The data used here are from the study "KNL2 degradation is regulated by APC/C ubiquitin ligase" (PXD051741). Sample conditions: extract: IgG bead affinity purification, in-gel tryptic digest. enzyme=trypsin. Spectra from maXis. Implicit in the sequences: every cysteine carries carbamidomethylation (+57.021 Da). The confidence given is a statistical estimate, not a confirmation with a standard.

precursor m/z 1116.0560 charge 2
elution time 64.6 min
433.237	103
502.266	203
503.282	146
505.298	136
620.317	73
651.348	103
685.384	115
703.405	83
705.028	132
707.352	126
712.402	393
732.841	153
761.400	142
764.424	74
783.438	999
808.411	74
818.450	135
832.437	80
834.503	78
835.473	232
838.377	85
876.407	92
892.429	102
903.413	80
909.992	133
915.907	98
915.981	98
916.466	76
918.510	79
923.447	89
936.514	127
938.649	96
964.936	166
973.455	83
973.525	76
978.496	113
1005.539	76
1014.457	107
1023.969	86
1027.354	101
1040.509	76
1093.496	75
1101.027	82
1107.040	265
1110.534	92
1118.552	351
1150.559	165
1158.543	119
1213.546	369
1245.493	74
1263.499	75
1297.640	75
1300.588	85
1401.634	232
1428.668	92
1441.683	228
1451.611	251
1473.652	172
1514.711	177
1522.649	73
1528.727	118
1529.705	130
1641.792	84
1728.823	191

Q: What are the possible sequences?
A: FEIISLSGSFLNSESN(deam)GTVTK
How sure: firm, 98%

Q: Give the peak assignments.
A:
- b4+, 503.28
- y5+, 505.30
- y6+, 620.32
- b6-H2O+, 685.38
- b6+, 703.41
- y7+, 707.35
- b9-H2O+, 916.47
- y9+, 923.45
- p-H2O++, 1107.04
- y11+, 1150.56
- y12+, 1297.64
- y14+, 1441.68
- y15+, 1528.73
- y16+, 1641.79
- y17+, 1728.82

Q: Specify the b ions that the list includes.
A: b4 and b6.